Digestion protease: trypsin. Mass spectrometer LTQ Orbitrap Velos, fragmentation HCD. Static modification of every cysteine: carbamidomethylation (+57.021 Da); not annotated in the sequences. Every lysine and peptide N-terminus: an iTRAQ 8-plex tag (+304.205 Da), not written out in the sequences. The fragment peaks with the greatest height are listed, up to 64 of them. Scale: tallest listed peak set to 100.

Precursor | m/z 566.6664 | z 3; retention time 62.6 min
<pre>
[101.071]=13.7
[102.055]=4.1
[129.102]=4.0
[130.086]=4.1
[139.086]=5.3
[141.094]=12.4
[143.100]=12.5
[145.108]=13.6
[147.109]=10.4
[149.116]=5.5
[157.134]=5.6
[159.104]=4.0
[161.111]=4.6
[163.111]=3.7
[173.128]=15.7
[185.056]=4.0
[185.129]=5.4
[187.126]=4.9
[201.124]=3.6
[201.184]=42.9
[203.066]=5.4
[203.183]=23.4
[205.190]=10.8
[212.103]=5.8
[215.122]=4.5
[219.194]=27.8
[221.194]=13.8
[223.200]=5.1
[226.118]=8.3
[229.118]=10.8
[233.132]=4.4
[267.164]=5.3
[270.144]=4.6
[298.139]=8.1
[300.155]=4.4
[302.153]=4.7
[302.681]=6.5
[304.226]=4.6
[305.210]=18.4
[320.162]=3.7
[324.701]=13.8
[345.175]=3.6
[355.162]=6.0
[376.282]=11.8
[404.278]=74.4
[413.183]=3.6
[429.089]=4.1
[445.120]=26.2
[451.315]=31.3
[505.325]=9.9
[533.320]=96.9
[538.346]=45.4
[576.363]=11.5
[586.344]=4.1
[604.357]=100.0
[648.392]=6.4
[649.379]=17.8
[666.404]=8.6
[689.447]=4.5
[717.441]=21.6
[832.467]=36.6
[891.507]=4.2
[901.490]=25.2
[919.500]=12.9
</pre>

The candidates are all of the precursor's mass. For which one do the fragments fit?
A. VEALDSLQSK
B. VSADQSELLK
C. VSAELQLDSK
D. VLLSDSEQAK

A, VEALDSLQSK.

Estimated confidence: firm
Fragment assignments: 101.071 is immonium Q, 102.055 is immonium E, 157.134 is int(AL-CO), 173.128 is int(SL-CO), 185.056 is int(DS-H2O), 185.129 is int(AL), 201.124 is int(SL), 203.066 is int(DS), 229.118 is int(LD), 300.155 is int(ALD), 305.210 is cleaved tag, 324.701 is y3-H2O^2, 376.282 is a1, 404.278 is b1, 451.315 is y1, 505.325 is a2, 533.320 is b2, 538.346 is y2, 576.363 is a3, 586.344 is b3-H2O, 604.357 is b3, 648.392 is y3-H2O, 649.379 is y3-NH3, 666.404 is y3, 689.447 is a4, 717.441 is b4, 832.467 is b5, 891.507 is a6, 901.490 is b6-H2O, 919.500 is b6